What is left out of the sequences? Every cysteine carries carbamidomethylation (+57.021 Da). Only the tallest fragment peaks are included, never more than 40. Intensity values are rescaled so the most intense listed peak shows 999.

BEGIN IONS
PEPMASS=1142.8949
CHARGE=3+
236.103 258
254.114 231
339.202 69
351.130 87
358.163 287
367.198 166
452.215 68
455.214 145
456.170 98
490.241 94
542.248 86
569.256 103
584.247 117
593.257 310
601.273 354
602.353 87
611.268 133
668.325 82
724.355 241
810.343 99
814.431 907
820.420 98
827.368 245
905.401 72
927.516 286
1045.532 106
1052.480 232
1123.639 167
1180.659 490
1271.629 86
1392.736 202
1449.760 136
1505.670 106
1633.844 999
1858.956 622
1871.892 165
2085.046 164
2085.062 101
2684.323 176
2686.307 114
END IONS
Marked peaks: b3 (358.16) | int. QPEP (452.22) | b4 (455.21) | int. PDQD (456.17) | b5 (542.25) | int. PDQDL (569.26) | int. PNFGGQ (601.27) | y5 (602.35) | b6-H2O (611.27) | int. PDQDLV (668.33) | b7-H2O (724.36) | y7 (814.43) | y8 (927.52) | y10 (1123.64) | y11 (1180.66) | y13 (1392.74) | y14 (1449.76) | y16 (1633.84) | y18 (1858.96) | y20 (2085.05)
Likeliest peptide: (ac)-SIDPSSIPNFGGQPEPQPSGPDGPVLPDQDLVK
Match confidence: 90%
Chemical formula: C151H232N38O53
Theoretical neutral mass: 3425.6627 Da
Mass error: +0.1 ppm
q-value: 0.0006
Species: Streptomyces rimosus
Observed mass: 3425.663 Da
Stretches of unproven order: S1-D3, S6-Q13, P14-E15, P16-Q17, P18-S19, P21-D22, P24-V25, P27-D28, Q29-K33

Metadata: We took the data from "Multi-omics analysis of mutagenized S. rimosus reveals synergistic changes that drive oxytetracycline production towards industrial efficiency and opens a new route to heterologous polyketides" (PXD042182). Sample species: Streptomyces rimosus subsp. rimosus. The sample: material: cells. Peptides were produced with trypsin as the protease. Instrument = Q Exactive HF. Peaks come from MaxQuant's processed lists, in which most multiply charged fragments are given as 1+.